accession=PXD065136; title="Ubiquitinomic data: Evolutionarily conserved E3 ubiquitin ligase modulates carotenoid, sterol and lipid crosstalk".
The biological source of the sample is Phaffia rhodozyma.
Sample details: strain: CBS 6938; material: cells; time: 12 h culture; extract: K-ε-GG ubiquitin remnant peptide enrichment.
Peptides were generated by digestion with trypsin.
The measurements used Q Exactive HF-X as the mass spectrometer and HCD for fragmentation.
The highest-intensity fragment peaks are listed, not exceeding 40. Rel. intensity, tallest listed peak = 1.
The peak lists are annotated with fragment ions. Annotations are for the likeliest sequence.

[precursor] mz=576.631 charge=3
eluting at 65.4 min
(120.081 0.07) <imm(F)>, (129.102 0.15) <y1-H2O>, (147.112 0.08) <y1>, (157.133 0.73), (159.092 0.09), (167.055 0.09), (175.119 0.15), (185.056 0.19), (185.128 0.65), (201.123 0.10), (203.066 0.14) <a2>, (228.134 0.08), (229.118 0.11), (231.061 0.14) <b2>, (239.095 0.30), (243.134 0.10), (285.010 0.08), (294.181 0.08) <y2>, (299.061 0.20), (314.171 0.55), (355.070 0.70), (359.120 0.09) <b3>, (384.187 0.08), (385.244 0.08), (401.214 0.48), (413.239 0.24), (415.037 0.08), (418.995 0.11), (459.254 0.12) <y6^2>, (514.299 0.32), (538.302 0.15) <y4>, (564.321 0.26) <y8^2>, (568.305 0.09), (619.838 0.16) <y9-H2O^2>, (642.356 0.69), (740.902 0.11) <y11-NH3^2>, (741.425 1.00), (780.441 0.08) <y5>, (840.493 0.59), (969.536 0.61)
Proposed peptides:
- DDQIEPLHK[GG]PFFK: high
Molecular formula: C80H118N20O23 | Backbone bonds with an ion: 8 of 12 | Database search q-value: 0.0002 | Species: Phaffia rhodozyma | Residues whose order the peaks leave open: I4-E5, P6-L7, P10-F11
Likely co-fragmented peptide: ALEVVQIPER (2+), giving y1 175.119; b2 185.128; b3 314.171; y3 401.214; b4 413.239; y4 514.299; y5 642.356; y6 741.425; y7 840.493; y8 969.536